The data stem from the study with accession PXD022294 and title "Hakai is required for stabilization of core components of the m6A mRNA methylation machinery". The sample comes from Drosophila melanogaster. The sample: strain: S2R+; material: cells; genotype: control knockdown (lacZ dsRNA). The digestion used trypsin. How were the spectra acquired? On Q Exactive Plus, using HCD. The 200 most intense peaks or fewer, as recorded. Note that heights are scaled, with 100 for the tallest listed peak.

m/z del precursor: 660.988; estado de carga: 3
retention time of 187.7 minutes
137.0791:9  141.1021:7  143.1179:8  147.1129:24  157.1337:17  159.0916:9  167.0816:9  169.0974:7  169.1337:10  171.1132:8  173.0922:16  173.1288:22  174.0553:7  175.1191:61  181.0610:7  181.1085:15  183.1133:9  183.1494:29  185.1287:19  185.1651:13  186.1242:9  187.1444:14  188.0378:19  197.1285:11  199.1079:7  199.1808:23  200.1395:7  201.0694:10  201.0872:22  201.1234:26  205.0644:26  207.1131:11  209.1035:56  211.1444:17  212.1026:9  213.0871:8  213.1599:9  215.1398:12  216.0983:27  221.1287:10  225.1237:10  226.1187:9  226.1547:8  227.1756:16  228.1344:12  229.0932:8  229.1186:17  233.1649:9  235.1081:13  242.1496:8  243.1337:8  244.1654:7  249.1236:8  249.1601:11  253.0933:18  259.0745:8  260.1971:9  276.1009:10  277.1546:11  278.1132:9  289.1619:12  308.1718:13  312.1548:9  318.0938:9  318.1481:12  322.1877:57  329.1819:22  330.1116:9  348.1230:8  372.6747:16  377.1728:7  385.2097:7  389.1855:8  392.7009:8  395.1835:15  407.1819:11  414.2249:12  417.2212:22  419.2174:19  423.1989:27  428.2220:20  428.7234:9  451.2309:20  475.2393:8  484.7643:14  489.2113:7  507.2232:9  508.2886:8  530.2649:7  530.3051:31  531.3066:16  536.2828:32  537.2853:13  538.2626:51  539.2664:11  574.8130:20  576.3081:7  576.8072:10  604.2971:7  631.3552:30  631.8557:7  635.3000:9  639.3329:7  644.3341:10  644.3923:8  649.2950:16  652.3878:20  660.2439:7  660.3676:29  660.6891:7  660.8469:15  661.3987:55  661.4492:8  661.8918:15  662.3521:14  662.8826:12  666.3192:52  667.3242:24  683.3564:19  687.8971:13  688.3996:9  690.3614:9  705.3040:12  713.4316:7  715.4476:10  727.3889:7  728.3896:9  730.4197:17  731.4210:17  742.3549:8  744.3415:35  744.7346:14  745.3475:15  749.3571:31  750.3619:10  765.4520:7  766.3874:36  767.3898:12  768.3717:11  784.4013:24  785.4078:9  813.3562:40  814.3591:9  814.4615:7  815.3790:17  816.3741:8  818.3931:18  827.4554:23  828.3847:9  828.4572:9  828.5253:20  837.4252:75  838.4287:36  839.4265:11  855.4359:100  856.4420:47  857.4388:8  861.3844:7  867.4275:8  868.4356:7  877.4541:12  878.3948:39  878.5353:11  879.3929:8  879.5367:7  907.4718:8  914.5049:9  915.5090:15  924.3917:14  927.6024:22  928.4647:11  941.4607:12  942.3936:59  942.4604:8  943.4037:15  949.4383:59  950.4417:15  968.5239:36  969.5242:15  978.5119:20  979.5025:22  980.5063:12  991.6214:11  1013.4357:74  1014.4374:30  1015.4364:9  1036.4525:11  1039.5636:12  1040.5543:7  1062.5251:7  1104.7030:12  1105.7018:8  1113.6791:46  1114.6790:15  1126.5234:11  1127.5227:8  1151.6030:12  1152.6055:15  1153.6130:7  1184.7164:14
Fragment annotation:
- y1+ +R, 175.12
- y2+ +F, 322.19
- y3+ +E, 451.23
- y3++, 226.12
- y4+ +S, 538.26
- y5+ +Q, 666.32
- y6+ +M(ox), 813.36
- y6++, 407.18
- y7+ +E, 942.39
- y8+ +A, 1013.44
- y8++, 507.22
- y9+ +I, 1126.52
- b2+ +AV, 171.11
- b3+ +H, 308.17
- b4+ +D, 423.20
- b4++, 212.10
- b5+ +I, 536.28
- b6+ +F, 683.36
- b7+ +T, 784.40
- b7++, 392.70
- b8+ +A, 855.44
- b8++, 428.22
- b9+ +I, 968.52
- b9++, 484.76
- b10+ +A, 1039.56
- y5-NH3+, 649.30
- y6-CH4SO+, 749.36
- y7-CH4SO+, 878.39
- y7-H2O+, 924.39
- y8-CH4SO+, 949.44
- y9-CH4SO+, 1062.53
- y14-H2O++, 828.38
- b7-H2O+, 766.39
- b8-H2O+, 837.43
- b8-H2O++, 419.22
- a2+, 143.12
- a5+, 508.29
- internal-AEM(ox)-H2O, 330.11
- internal-AEM(ox), 348.12
- internal-AIAE, 385.21
- b8++ 13C, 428.72
- b5+ 13C, 537.29
- y4+ 13C, 539.27
- y5+ 13C, 667.32
- y6-CH4SO+ 13C, 750.36
- b7-H2O+ 13C, 767.39
- b7+ 13C, 785.41
- y6+ 13C, 814.36
- b8-H2O+ 13C, 838.43
- b8-H2O+ 13C2, 839.43
- b8+ 13C, 856.44
- b8+ 13C2, 857.44
- y7-CH4SO+ 13C, 879.39
- y7+ 13C, 943.40
- y8-CH4SO+ 13C, 950.44
- b9+ 13C, 969.52
- y8+ 13C, 1014.44
- y8+ 13C2, 1015.44
- y9+ 13C, 1127.52
ID: AVHDIFTAIAEM(ox)QSEFR, 0.99
PTMs: oxidation on M12 | Formula: C87H133N23O28S | Calculated mass: 1979.9411 Da | Matched intensity: 43% | Protein: EG:BACR25B3.9 protein (Klp3A, Q9XZ29) | Location: 116-132 | Species: Drosophila melanogaster | Order taken from the database: A1-V2
Further peaks fit a co-eluting peptide: GM(ox)LAYAYNVTM(ox)SLIQNR [z=3] - b2+ 205.06, y2+ 289.16, b3+ 318.15, b4+ 389.19, y3+ 417.22, y4+ 530.31, y6+ 730.42, y7+ 877.45